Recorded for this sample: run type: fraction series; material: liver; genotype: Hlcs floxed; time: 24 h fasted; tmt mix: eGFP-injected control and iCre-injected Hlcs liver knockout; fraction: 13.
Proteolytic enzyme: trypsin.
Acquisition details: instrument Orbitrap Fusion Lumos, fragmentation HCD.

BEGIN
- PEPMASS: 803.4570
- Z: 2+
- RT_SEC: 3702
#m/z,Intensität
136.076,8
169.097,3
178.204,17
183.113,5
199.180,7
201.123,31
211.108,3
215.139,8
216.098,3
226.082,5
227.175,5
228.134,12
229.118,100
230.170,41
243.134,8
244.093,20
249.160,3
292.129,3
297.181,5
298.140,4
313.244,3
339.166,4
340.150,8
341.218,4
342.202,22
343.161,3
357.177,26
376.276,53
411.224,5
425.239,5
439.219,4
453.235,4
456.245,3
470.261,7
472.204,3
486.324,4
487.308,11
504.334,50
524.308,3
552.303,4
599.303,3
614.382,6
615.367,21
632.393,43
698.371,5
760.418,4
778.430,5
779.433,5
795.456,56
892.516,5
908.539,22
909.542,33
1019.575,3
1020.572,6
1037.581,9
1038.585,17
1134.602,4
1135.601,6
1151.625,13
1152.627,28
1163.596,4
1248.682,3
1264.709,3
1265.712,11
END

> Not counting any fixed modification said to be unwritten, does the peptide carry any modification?
Yes. On the peptide: a TMT 6/10/11-plex tag on K11.

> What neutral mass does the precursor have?
Using (m/z − 1.00728) × 2, the mass is 1604.899 Da.

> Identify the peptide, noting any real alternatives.
VEILNELYQQK[+229.1629] (confidence 0.99)

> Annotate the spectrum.
229.118 is b2, 795.456 is y4, 376.276 is y1, 504.334 is y2, 632.393 is y3, 230.170 is tag ion, 201.123 is a2, 357.177 is internal LNE, 342.202 is b3, 908.539 is y5, 615.367 is y3-NH3, 244.093 is internal NE, 1151.625 is y7, 228.134 is internal LN, 487.308 is y2-NH3, 1037.581 is y6, 136.076 is immonium Y, 243.134 is internal EI, 215.139 is internal EI-CO, 199.180 is internal IL-CO, 470.261 is internal EILN, 614.382 is y3-H2O, 226.082 is internal NE-H2O, 227.175 is internal IL, 698.371 is b6, 778.430 is y4-NH3, 339.166 is internal LNE-H2O, 1134.602 is y7-NH3, 341.218 is internal ILN, 552.303 is b5-NH3, 486.324 is y2-H2O, 216.098 is internal NE-CO, 292.129 is internal YQ, 1019.575 is y6-H2O, 211.108 is b2-H2O, 1264.709 is y8